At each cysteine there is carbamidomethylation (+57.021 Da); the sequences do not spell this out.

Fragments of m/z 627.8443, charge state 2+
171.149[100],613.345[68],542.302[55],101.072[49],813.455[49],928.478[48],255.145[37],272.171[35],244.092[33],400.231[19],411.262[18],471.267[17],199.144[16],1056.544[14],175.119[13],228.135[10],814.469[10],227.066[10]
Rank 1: VVQDSLAAAGAPR [99%]
Calculated monoisotopic mass: 1253.6728 Da | Error: +1.0 ppm | Explained intensity: 94% | Bond coverage: 9 of 12 | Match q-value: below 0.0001 | Measured neutral mass: 1253.674 Da | Stretches of unproven order: S5-L6, G10-A11
Ions assigned: 171.15 = a_2+ | 613.35 = y_7+ | 542.30 = y_6+ | 101.07 = immonium Q | 813.46 = y_9+ | 928.48 = y_10+ | 255.15 = y_2-NH3+ | 272.17 = y_2+ | 244.09 = int. QD | 400.23 = y_4+ | 471.27 = y_5+ | 199.14 = b_2+ | 1056.54 = y_11+ | 175.12 = y_1+ | 228.14 = int. VQ

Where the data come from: Origin (species): Microbacterium sp. LEw-1055. Recorded for this sample: strain: Viu22. The proteins underwent trypsin digestion. What were the spectra measured on? Q Exactive HF.